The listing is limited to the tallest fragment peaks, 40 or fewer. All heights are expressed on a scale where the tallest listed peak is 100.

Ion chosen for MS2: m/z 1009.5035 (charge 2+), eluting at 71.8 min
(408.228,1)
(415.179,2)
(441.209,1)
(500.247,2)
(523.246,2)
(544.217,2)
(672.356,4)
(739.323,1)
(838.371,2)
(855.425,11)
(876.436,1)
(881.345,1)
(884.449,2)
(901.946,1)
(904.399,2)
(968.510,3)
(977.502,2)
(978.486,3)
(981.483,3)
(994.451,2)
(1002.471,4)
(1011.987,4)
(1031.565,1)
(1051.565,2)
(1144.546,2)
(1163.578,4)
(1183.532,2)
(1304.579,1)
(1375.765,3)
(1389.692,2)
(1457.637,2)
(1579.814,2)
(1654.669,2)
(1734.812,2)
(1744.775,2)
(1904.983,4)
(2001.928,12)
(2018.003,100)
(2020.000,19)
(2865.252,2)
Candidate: NHYEVLVLGGGSGGITM[Oxidation]AAR, possible
Annotated peaks:
- b3+, 415.179
- b4+, 544.217
- b7+, 855.425
- b8+, 968.510
- p-CH4SO++, 977.502
- y13+, 1163.578
- p+, 2018.003

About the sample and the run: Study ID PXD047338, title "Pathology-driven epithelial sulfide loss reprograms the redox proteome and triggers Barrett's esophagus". Sample: Homo sapiens. Sample conditions: material: esophageal biopsy. Proteins were cut into peptides with trypsin. Spectra from timsTOF Pro 2.